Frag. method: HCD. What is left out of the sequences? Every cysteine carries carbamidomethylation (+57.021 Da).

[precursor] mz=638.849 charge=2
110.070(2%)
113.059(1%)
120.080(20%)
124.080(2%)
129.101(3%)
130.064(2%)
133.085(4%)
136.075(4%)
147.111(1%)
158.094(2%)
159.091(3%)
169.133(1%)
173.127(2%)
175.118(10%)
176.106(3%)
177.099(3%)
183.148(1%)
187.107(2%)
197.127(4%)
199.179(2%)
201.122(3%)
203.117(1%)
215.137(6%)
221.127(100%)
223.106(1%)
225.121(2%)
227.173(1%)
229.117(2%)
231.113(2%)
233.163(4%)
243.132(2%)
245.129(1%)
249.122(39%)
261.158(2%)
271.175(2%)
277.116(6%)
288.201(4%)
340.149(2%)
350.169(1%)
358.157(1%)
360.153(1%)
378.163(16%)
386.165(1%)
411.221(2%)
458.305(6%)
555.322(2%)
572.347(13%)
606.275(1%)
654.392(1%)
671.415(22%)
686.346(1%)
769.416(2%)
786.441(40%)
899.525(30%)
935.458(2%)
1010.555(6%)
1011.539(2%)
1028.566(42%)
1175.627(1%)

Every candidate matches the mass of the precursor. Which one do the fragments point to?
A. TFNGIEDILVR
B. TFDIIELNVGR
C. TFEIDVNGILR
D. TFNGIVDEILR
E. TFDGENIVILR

Choose C, TFEIDVNGILR.

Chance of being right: 99%
Annotation:
175.12 → y1
288.20 → y2
458.31 → y4
572.35 → y5
671.42 → y6
786.44 → y7
899.53 → y8
1028.57 → y9
1175.63 → y10
249.12 → b2
378.16 → b3
606.28 → b5
158.09 → y1-NH3
271.18 → y2-NH3
555.32 → y5-NH3
654.39 → y6-NH3
769.42 → y7-NH3
1010.56 → y9-H2O
1011.54 → y9-NH3
231.11 → b2-H2O
360.15 → b3-H2O
221.13 → a2
350.17 → a3
199.18 → internal IL-CO
201.12 → internal ID-CO
215.14 → internal EI-CO
225.12 → internal EI-H2O
227.17 → internal IL
229.12 → internal ID
243.13 → internal EI
277.12 → internal FE
340.15 → internal EID-H2O
358.16 → internal EID
386.17 → internal DVNG
120.08 → F immonium